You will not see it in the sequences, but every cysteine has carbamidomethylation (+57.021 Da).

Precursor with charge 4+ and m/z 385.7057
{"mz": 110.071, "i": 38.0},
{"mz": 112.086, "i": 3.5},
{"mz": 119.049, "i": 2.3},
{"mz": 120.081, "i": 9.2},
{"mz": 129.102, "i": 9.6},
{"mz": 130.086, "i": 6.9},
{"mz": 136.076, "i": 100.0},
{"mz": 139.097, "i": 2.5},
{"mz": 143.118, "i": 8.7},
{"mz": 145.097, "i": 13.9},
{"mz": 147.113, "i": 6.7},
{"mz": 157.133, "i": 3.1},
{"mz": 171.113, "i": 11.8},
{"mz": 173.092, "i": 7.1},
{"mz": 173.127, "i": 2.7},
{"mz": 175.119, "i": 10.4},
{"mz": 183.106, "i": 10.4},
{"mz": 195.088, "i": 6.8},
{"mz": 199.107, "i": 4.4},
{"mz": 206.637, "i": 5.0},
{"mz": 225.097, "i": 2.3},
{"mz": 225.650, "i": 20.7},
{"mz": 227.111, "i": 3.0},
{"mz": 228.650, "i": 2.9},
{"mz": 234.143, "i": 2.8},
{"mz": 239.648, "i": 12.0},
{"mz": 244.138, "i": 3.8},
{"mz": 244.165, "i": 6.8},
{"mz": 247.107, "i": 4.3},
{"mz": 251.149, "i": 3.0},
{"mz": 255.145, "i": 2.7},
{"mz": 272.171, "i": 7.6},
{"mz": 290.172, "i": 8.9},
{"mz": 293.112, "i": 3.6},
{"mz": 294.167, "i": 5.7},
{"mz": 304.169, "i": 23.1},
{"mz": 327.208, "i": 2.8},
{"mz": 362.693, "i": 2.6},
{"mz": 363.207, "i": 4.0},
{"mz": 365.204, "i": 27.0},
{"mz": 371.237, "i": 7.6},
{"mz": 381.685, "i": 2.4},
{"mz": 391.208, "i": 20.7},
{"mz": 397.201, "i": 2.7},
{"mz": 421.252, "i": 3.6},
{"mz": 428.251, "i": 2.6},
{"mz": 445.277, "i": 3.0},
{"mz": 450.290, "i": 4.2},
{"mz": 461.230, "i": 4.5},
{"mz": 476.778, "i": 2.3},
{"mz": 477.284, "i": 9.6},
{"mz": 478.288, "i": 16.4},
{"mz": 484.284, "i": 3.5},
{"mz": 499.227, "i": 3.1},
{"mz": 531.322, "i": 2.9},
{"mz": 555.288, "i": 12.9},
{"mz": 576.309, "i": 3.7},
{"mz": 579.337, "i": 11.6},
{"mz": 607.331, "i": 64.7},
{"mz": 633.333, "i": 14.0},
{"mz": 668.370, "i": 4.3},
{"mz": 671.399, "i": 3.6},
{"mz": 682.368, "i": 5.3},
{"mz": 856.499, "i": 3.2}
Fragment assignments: 175.119 -> y_1 +R, 371.237 -> y_3 +PV, 682.368 -> y_6 +SSH, 244.138 -> b_2 +RS, 391.208 -> b_3 +F, 397.201 -> y_7-NH3(2+), 461.230 -> y_8-H2O(2+), 227.111 -> b_2-NH3, 363.207 -> a_3, 110.071 -> imm H, 112.086 -> imm R-NH3, 120.081 -> imm F
Proposed sequence: RSFPIEQSSHPVR (confidence 0.85)
Modified residues: none
Chemical formula: C67H106N22O20
Theoretical neutral mass: 1538.7954 Da
Mass error: -1.1 ppm
Bond coverage: 5 of 12
Neutral mass: 1538.794 Da
Residues whose order the peaks leave open: R1-S2, P4-Q7, S8-H10, P11-V12

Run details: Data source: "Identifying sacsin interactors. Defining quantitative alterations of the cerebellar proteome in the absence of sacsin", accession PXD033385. The study covers Homo sapiens and Mus musculus. Sample conditions: strain: C57BL/6; material: cerebellum; genotype: wild type; extract: whole tissue lysate (8 M urea); method: Orbitrap Exploris 480. Proteolysis was carried out with trypsin. The method of fragmentation was HCD.